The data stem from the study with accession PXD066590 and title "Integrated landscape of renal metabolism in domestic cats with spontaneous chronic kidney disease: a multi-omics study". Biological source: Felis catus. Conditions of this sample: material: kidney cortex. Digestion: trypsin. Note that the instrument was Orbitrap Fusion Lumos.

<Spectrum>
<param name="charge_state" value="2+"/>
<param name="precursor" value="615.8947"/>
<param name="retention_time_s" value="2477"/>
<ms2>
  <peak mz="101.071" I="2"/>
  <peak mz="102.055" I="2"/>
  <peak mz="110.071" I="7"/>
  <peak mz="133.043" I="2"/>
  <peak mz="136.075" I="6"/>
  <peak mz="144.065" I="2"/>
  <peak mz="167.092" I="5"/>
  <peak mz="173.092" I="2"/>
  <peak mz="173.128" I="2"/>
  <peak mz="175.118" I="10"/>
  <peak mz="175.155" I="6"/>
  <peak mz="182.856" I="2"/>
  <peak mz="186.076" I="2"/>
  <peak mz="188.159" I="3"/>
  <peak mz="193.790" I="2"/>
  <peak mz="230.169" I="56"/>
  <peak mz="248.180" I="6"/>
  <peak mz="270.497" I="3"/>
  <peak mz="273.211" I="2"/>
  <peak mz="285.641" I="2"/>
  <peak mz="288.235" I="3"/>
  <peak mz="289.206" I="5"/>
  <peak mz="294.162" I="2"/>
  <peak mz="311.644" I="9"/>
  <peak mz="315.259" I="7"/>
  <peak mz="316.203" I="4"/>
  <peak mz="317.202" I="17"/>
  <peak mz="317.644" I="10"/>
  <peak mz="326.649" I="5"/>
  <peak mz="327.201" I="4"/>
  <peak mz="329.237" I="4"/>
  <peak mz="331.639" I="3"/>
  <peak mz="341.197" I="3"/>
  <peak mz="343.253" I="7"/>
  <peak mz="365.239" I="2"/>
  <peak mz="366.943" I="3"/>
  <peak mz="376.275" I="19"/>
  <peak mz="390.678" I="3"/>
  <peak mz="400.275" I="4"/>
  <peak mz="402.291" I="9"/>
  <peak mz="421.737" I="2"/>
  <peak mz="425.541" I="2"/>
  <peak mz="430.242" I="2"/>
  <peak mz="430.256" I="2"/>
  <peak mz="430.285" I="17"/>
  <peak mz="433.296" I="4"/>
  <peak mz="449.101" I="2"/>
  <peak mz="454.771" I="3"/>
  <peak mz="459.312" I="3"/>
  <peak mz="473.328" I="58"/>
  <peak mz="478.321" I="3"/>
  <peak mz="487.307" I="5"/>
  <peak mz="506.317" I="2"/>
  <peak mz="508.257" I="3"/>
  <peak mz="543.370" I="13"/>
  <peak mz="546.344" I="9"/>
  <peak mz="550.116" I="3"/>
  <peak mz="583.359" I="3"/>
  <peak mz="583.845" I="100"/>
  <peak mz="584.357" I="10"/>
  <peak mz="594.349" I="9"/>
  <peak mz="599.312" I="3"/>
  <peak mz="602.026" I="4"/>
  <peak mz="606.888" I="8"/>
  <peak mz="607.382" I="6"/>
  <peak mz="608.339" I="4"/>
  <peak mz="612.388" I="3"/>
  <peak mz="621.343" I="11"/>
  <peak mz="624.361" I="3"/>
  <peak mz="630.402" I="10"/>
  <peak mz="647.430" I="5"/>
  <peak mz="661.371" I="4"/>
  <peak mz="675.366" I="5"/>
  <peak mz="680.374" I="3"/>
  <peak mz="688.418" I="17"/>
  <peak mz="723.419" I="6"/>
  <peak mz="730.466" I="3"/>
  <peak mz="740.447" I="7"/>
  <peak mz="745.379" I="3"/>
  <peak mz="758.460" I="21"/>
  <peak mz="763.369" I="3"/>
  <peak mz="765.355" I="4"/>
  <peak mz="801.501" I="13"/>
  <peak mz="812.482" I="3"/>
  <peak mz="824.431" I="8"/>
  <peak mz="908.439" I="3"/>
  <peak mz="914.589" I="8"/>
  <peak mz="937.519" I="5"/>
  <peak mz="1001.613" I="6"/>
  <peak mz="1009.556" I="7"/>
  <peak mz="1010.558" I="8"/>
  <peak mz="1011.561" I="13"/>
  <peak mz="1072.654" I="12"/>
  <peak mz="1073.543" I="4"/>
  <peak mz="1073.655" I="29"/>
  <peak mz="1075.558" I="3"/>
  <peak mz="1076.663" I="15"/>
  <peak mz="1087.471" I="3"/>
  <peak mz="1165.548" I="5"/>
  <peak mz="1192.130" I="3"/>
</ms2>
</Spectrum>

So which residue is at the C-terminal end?
Lysine (K).

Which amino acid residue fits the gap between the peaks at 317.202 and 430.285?
That is a gap of 113.083, so it matches leucine or isoleucine (L/I) (residue mass 113.084).

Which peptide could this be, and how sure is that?
[TMT6plex]-SIISQPK[TMT6plex], probability 99%

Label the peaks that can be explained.
y1 +K[TMT6plex] = 376.28; y2 +P = 473.33; y4 +SQ = 688.42; y5 +I = 801.50; y6 +I = 914.59; b1 +[TMT6plex]-S = 317.20; b2 +I = 430.29; b3 +I = 543.37; b4 +S = 630.40; b5 +Q = 758.46; y3-17 = 584.36; b4-18 = 612.39; b5-18 = 740.45; a1 = 289.21; a2 = 402.29; a5 = 730.47; precursor-18^2+ = 606.89; precursor-17^2+ = 607.38; imm Q = 101.07; whole tag = 230.17

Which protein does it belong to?
CCHC-type domain-containing protein (A0ABI7ZV80), residues 108 to 114.

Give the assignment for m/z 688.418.
m/z 688.418 = y4; the last 4 residues (SQPK), charge 1+.